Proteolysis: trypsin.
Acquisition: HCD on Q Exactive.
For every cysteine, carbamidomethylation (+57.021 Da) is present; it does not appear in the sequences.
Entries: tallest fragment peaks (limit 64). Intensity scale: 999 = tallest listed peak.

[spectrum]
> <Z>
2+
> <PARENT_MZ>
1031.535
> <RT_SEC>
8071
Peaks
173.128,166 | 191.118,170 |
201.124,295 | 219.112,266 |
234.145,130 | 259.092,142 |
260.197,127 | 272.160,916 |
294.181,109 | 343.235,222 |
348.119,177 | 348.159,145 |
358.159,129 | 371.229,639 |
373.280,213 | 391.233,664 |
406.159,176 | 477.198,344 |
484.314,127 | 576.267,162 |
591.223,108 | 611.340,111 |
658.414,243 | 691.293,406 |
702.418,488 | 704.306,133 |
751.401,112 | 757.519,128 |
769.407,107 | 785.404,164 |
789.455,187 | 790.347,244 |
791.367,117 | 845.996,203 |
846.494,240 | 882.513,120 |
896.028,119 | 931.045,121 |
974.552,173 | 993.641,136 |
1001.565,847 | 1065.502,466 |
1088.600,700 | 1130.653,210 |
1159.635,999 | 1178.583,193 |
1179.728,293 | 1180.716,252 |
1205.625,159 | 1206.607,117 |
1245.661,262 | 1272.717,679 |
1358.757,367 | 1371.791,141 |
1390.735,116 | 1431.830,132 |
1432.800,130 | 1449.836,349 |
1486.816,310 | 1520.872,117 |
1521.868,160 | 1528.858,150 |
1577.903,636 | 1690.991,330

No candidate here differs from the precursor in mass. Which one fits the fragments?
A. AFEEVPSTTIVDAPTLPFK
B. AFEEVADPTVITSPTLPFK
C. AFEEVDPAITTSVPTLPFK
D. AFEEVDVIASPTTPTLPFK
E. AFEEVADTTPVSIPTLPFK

D, that is, AFEEVDVIASPTTPTLPFK.

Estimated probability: 0.90
Interpreted peaks: 294.18 (y2) | 391.23 (y3) | 702.42 (y6) | 1001.57 (y9) | 1088.60 (y10) | 1159.64 (y11) | 1272.72 (y12) | 1371.79 (y13) | 1486.82 (y14) | 219.11 (b2) | 348.16 (b3) | 477.20 (b4) | 576.27 (b5) | 691.29 (b6) | 191.12 (a2) | 358.16 (int. EEV) | 406.16 (int. FEE) | 611.34 (int. PTTPTL)
Likely interfering peptide: TVAVIGAGNVGEHVASLILLK (2+), giving 201.12 (b2) | 260.20 (y2) | 272.16 (b3) | 371.23 (b4) | 373.28 (y3) | 484.31 (b5) | 757.52 (y7) | 993.64 (y9) | 1205.63 (b13) | 1449.84 (y14) | 1520.87 (y15) | 1577.90 (y16) | 1690.99 (y17)